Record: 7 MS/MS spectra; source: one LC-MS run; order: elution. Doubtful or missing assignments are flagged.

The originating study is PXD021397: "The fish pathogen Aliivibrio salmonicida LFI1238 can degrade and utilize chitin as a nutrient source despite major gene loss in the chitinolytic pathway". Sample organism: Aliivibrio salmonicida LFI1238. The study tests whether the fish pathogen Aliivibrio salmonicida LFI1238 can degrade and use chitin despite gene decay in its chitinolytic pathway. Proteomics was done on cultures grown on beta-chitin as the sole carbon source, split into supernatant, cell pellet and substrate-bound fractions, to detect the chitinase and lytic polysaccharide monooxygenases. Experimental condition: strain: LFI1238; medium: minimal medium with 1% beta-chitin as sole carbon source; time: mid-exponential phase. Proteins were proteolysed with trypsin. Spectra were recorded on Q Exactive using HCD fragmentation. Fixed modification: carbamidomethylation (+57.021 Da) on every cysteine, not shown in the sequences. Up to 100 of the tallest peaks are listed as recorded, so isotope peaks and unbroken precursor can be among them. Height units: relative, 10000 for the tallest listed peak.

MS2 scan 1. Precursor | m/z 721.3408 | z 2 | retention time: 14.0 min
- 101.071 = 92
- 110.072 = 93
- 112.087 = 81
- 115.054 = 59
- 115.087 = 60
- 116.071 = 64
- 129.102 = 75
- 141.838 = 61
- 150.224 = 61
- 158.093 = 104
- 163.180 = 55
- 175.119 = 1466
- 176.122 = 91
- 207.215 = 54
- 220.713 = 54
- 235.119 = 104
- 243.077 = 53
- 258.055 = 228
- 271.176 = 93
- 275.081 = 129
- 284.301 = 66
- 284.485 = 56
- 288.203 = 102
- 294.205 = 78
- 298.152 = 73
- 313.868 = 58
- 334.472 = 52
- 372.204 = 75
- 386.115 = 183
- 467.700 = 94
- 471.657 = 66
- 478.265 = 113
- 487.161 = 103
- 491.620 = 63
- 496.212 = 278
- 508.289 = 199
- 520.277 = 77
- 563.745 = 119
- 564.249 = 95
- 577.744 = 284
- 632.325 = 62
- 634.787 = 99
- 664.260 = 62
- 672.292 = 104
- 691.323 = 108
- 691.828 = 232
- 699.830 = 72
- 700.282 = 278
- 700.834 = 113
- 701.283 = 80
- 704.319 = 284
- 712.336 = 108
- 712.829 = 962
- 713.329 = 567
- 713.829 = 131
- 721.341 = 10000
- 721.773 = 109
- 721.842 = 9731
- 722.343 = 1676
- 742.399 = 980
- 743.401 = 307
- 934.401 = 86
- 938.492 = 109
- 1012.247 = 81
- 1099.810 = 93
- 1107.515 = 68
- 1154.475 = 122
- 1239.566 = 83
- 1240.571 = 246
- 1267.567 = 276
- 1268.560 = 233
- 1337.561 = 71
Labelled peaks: nothing assigned
Leading candidate: unassigned

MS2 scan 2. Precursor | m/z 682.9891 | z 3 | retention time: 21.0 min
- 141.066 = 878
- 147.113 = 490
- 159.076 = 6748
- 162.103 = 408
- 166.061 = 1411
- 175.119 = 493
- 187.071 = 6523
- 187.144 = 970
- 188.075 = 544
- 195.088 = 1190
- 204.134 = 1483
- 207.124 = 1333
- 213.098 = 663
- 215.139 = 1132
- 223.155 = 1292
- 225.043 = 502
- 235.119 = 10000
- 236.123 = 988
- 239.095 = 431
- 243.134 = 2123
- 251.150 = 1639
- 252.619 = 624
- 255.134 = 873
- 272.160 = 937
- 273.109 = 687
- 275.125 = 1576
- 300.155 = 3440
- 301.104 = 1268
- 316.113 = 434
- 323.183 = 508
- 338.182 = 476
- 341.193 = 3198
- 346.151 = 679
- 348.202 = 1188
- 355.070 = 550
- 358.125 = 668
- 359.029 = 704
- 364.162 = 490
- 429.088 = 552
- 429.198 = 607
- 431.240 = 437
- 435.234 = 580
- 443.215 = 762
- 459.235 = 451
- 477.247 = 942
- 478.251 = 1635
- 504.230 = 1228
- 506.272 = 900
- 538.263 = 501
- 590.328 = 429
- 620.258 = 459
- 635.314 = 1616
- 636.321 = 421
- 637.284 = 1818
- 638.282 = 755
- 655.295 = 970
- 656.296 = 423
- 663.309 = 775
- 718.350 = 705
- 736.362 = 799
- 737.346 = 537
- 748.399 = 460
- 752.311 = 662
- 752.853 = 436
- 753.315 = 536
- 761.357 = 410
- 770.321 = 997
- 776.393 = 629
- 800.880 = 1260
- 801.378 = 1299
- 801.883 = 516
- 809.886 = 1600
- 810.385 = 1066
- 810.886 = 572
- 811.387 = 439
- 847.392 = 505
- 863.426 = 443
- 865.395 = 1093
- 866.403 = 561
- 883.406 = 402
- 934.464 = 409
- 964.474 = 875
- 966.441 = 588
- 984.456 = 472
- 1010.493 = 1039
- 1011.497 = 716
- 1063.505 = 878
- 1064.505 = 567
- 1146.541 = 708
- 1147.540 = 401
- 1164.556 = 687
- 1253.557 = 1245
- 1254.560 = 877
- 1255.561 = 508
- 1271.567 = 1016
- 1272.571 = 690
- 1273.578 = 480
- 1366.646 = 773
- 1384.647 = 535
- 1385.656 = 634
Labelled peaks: nothing assigned
Leading candidate: no reliable match

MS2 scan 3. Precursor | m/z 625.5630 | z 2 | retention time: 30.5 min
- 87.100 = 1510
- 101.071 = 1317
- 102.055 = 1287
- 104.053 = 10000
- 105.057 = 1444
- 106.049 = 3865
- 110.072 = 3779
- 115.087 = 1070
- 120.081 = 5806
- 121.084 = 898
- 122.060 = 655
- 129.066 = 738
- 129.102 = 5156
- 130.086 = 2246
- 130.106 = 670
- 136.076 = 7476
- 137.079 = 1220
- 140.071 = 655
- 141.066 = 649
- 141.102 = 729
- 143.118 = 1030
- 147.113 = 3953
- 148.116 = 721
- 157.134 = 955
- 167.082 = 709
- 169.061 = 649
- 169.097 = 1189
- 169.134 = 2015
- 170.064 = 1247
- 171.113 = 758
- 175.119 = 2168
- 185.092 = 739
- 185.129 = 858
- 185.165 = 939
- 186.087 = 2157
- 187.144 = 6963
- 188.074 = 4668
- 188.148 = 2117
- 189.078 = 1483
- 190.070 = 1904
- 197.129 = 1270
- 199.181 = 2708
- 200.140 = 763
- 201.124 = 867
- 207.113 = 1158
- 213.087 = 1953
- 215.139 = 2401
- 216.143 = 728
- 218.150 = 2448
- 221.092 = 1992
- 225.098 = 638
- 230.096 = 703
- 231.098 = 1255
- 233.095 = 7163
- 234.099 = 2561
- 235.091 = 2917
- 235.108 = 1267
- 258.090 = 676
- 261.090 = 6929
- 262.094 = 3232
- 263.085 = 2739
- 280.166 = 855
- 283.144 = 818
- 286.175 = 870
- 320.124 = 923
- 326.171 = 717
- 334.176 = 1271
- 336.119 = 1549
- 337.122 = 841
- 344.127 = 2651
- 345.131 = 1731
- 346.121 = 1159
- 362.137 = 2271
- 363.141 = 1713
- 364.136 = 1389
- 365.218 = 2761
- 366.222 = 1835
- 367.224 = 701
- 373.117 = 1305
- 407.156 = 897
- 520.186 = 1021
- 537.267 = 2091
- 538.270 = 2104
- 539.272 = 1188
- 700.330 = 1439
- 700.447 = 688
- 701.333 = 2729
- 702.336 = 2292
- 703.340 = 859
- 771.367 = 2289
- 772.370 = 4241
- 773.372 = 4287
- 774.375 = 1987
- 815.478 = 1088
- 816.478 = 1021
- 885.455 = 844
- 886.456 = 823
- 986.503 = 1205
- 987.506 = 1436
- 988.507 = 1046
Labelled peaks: nothing assigned
Leading candidate: no confident match

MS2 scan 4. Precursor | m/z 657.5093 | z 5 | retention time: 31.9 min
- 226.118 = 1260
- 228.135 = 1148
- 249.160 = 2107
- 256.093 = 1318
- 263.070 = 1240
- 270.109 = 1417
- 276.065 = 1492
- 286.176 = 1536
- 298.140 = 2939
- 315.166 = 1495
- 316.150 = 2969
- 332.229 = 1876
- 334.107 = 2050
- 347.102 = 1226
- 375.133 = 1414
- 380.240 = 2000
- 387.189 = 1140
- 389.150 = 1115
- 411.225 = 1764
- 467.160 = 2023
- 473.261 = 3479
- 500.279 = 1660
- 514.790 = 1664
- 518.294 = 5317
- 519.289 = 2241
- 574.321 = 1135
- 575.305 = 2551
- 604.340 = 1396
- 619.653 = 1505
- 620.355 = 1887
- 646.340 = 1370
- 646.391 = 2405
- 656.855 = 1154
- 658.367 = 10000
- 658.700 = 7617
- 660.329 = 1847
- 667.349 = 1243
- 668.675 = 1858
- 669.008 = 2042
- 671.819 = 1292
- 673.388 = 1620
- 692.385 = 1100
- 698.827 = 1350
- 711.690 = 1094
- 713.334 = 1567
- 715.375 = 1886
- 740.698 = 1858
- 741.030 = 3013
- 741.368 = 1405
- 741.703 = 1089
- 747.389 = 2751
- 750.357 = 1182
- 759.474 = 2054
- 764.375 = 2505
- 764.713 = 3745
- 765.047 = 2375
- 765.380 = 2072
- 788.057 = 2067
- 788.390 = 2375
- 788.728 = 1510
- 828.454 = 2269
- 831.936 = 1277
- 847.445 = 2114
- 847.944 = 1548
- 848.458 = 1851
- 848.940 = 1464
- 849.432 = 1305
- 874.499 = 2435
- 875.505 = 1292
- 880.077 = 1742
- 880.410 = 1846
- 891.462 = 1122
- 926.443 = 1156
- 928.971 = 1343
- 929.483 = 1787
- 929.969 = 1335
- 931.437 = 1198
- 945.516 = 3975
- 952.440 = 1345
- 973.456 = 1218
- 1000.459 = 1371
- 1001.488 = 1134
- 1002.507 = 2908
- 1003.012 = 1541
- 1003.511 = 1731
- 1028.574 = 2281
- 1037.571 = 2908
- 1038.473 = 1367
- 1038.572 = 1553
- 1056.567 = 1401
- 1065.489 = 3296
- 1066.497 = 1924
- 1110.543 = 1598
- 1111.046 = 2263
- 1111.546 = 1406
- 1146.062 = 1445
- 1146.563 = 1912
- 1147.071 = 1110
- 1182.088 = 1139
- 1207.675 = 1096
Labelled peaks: nothing assigned
Leading candidate: unknown

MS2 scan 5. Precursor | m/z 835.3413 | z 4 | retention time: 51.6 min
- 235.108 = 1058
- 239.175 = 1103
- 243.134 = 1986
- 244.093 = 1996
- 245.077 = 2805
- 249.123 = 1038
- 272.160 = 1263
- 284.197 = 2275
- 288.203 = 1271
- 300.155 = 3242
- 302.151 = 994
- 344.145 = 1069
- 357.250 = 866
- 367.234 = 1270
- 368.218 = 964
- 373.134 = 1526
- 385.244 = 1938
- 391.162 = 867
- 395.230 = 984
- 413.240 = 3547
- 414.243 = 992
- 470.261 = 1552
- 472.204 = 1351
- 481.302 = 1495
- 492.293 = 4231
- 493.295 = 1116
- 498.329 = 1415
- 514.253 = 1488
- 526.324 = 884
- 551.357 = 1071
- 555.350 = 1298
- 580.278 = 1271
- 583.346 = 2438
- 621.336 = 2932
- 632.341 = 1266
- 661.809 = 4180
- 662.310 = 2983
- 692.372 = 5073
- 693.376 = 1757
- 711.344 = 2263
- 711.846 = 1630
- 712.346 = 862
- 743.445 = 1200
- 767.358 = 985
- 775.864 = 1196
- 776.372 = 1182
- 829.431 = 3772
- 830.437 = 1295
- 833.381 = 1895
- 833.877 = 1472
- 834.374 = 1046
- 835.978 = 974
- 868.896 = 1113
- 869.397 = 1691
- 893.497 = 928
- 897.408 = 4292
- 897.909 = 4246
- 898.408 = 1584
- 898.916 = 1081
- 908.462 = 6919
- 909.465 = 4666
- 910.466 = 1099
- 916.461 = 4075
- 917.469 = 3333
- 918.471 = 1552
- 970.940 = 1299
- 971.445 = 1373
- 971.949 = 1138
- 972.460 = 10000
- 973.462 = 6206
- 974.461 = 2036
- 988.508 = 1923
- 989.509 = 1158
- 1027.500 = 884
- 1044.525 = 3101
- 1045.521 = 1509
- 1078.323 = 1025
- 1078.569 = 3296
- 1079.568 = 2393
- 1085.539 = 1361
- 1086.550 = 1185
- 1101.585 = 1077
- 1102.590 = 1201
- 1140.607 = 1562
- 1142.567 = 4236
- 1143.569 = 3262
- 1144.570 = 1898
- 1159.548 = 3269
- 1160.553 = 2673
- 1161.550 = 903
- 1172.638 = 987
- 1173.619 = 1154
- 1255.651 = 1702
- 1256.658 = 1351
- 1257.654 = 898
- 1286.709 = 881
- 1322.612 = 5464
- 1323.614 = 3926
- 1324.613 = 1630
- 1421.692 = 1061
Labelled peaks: nothing assigned
Leading candidate: unknown
Seems to contain ions of: IGLELGLPYNM(+15.99)LYR (2+, m/z 834.44): b3 284.197, b4 413.240, b5 526.324, b6 583.346, y5 712.346, y7 972.460, y8 1085.539, y9 1142.567, y10 1255.651

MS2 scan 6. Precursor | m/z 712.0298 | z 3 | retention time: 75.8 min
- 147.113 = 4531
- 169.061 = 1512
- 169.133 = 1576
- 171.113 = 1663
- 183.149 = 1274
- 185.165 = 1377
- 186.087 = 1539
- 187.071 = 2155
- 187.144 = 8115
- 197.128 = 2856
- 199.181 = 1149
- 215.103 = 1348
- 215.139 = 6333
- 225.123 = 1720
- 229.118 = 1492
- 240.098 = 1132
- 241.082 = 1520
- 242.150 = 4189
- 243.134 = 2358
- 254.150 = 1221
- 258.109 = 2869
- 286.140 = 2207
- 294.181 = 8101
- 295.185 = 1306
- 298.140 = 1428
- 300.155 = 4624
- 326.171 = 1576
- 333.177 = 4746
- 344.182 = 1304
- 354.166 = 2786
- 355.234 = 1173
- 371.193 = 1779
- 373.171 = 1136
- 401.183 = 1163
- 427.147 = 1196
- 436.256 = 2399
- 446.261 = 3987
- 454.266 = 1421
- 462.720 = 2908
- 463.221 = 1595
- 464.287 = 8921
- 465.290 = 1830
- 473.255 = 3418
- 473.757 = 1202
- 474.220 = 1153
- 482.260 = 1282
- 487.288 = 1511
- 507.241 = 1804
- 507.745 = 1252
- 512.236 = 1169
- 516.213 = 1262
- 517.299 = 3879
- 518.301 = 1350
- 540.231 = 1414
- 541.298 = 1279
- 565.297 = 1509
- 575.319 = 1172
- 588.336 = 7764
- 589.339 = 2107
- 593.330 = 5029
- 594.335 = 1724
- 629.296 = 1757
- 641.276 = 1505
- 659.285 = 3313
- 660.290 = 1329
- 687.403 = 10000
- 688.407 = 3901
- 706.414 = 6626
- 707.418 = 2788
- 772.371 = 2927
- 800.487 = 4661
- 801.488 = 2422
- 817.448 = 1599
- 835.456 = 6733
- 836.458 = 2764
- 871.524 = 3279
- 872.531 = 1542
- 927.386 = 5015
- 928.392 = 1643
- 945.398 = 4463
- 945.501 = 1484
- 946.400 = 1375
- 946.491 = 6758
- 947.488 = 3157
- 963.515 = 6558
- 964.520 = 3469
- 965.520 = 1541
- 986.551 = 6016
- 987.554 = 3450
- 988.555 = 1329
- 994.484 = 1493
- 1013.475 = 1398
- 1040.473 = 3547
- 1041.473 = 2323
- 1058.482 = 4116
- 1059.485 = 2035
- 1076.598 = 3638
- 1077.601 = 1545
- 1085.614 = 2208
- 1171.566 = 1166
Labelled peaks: nothing assigned
Leading candidate: unidentified

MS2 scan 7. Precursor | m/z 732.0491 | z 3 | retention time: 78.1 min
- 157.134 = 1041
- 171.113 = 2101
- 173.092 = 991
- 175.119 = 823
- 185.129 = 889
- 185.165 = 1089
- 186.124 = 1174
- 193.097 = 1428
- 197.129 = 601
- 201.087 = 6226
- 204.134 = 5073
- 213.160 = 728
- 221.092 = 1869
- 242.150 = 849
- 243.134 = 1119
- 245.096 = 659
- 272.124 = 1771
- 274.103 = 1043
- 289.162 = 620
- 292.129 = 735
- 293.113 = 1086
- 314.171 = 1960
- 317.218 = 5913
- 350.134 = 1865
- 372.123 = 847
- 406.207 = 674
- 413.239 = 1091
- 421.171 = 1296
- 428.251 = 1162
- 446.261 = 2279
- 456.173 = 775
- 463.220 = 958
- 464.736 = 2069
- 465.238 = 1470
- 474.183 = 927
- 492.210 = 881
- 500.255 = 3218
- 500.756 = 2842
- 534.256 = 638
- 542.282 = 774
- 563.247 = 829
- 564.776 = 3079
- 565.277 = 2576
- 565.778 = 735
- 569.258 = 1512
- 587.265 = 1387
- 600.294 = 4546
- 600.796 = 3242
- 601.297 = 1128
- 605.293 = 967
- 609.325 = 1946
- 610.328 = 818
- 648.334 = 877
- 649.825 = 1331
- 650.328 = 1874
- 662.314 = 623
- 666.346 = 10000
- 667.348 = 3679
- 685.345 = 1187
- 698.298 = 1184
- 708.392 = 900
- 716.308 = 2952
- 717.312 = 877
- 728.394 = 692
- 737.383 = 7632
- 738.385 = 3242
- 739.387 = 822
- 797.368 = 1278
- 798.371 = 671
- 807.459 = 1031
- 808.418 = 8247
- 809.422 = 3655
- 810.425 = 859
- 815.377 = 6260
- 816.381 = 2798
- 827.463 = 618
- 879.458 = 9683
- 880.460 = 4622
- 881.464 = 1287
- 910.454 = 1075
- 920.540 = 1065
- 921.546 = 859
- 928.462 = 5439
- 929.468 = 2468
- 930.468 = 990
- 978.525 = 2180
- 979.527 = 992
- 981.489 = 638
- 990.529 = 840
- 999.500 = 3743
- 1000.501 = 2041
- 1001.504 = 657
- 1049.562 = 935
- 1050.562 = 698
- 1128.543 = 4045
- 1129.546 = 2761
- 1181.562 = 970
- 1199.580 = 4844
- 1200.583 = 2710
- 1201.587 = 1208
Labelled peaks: nothing assigned
Leading candidate: not identified